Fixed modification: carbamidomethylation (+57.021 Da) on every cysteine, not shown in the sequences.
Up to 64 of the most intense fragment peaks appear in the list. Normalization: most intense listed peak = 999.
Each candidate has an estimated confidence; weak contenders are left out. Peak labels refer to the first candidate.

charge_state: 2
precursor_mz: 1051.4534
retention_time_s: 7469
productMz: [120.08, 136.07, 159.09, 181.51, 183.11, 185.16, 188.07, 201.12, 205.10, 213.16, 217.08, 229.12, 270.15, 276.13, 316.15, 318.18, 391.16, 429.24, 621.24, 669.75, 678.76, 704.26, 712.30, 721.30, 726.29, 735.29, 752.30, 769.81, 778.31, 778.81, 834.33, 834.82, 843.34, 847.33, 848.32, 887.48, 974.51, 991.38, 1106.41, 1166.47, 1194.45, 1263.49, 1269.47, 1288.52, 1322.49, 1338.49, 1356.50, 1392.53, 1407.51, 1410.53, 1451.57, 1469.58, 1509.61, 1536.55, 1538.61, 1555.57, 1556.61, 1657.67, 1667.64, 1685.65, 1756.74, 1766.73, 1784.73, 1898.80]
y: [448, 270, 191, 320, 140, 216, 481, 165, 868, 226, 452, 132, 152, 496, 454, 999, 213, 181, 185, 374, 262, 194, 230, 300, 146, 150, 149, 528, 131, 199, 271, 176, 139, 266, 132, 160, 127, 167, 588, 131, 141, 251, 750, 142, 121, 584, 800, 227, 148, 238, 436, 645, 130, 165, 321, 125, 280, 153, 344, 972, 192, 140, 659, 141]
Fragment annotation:
- 318.18: y2
- 1685.65: b15
- 205.10: y1
- 1356.50: b12
- 1269.47: b11
- 1784.73: b16
- 1469.58: b13
- 1106.41: b10
- 1338.49: b12-H2O
- 769.81: b14-H2O²⁺
- 276.13: b2
- 316.15: internal SEV
- 217.08: internal SE
- 120.08: Imm-F
- 1451.57: b13-H2O
- 669.75: b12-H2O²⁺
- 1667.64: b15-H2O
- 1538.61: b14-H2O
- 1556.61: b14
- 834.33: b15-H2O²⁺
- 136.07: Imm-Y
- 847.33: b7
- 678.76: b12²⁺
- 213.16: internal VL
- 185.16: internal VL-CO
- 391.16: b3
- 778.81: b14²⁺
- 159.09: Imm-W
- 834.82: b15-NH3²⁺
- 991.38: b9
- 201.12: internal SL
- 1657.67: a15
- 735.29: b13²⁺
- 726.29: b13-H2O²⁺
- 1766.73: b16-H2O
- 183.11: internal SL-H2O
- 843.34: b15²⁺
- 229.12: internal EV
Suggested sequence: FQDMMGHGSDYSLSEVLW (almost certain, 99%)
Monoisotopic mass: 2100.8921 Da
Precursor error: +0.1 ppm
Matched intensity: 75%
Backbone bonds with an ion: 12 of 17
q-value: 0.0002
Species: Homo sapiens
Order taken from the database: F1-Q2, M4-H7, G8-S9

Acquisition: Sampled organism(s): Homo sapiens. The sample: strain: HEK293T; material: cells; genotype: overexpression of FLAG-tagged LARS; extract: anti-FLAG affinity purification, in-gel digest of LARS band. Proteolytic enzyme: trypsin. Acquisition instrument: Orbitrap Eclipse.